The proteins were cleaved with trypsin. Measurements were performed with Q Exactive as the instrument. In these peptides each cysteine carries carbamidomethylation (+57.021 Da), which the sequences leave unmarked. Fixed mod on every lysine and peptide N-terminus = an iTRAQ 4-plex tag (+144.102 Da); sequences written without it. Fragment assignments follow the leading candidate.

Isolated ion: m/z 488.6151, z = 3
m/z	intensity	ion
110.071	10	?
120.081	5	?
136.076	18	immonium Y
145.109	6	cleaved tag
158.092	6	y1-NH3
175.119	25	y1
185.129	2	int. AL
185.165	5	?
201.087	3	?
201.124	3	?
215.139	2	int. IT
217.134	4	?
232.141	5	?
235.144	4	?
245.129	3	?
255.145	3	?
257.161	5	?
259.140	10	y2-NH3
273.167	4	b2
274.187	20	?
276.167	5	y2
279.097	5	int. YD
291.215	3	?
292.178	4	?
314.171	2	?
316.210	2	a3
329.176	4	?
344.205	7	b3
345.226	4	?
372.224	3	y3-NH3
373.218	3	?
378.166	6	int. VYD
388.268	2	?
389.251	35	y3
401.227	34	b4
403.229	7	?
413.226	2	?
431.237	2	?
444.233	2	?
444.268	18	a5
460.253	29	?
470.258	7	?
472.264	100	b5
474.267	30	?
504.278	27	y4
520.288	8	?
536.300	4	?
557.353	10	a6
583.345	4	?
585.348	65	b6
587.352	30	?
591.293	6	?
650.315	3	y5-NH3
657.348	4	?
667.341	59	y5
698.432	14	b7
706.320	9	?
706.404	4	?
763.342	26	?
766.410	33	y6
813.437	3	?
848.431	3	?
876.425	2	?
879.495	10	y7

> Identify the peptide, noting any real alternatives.
GAAGALLVYDITR
Reliability: firm

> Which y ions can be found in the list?
y1, y2, y3, y4, y5, y6 and y7.

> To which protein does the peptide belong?
Ras-related protein Rab-2A (Rab2a, P53994), residues 78 to 90; the same sequence is also encoded elsewhere (other genes: 3).

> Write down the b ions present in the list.
b2, b3, b4, b5, b6 and b7.

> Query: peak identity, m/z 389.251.
The ion observed at m/z 389.251 is y3. It represents the last 3 residues (ITR), charge 1+.